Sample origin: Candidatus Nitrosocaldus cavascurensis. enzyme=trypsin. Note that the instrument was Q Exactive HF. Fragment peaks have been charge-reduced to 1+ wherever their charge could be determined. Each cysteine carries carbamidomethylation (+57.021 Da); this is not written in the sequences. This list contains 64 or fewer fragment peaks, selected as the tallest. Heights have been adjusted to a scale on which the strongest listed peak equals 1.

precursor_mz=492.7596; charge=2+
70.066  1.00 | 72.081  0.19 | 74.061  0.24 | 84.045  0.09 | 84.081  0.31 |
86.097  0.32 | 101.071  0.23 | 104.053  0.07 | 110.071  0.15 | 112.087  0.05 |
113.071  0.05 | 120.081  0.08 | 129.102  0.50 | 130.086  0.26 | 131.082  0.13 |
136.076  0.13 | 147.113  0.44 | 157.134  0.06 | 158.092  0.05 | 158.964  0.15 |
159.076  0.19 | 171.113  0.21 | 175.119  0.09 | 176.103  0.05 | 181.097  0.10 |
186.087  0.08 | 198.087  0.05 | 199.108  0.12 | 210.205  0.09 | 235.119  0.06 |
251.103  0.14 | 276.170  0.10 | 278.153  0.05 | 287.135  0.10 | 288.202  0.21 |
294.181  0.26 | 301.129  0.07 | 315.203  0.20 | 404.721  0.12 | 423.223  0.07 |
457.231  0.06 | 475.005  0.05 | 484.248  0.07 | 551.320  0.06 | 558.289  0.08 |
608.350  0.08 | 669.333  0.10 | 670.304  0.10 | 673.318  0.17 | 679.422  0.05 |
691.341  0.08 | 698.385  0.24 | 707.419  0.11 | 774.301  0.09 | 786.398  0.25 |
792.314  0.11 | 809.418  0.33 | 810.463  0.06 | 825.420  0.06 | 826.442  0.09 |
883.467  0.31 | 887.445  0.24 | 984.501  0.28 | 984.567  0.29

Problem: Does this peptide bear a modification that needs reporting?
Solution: No modification to report.

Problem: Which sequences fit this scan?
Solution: TGQFKEFK - 99%

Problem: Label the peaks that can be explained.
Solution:
129.102  y1-H2O
147.113  y1
809.418  y6-NH3
883.467  y7
84.081  immonium K-NH3
130.086  y1-NH3
294.181  y2
698.385  y5
74.061  a1
101.071  immonium Q
159.076  b2
131.082  a2
404.721  y6-H2O^2+
276.170  y2-H2O
287.135  b3
84.045  immonium E-H2O
826.442  y6
120.081  immonium F
691.341  b6
423.223  y3
484.248  prec-NH3^2+
551.320  y4